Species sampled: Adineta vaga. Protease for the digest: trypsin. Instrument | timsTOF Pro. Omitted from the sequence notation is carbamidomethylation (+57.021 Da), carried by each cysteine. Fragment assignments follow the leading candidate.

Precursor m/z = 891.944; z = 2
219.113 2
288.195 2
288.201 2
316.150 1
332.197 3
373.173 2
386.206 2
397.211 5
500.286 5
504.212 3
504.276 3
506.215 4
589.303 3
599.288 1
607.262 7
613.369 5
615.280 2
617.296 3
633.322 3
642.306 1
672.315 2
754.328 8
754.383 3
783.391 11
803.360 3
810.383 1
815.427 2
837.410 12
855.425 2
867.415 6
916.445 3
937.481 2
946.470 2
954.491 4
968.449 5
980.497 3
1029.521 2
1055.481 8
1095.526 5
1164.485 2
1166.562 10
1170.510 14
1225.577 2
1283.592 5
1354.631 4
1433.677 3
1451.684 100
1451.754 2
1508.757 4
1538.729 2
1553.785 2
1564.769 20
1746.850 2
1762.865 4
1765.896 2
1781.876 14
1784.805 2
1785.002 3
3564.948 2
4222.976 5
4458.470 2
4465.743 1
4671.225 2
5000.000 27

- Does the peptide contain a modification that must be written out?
  No, there is none to report.

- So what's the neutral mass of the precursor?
  Take the m/z, subtract 1.00728, multiply what remains by 2, and you get 1781.873 Da.

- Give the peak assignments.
  - 288.201: y2 +LR
- 504.276: y4 +TD
- 633.322: y5 +E
- 837.410: y7 +GF
- 968.449: y8 +M
- 1055.481: y9 +S
- 1170.510: y10 +D
- 1283.592: y11 +I
- 642.306: y11++
- 1354.631: y12 +A
- 1451.684: y13 +P
- 1564.769: y14 +I
- 219.113: b2 +AF
- 332.197: b3 +I
- 500.286: b5 +PA
- 613.369: b6 +I
- 815.427: b8 +DS
- 946.470: b9 +M
- 386.206: y3-NH3
- 1433.677: y13-H2O
- 316.150: int. IDS
- 397.211: int. PAID
- 615.280: int. PAIDSM

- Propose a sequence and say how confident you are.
  * AFIPAIDSMGFETDLR, 99%

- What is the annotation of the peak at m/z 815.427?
  What appears at m/z 815.427 is b8, namely the first 8 residues (AFIPAIDS), charge 1+.

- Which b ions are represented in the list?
  b2, b3, b5, b6, b8 and b9.

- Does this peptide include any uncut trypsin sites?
  Zero missed sites.

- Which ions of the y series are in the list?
  y2, y4, y5, y7, y8, y9, y10, y11, y12, y13 and y14.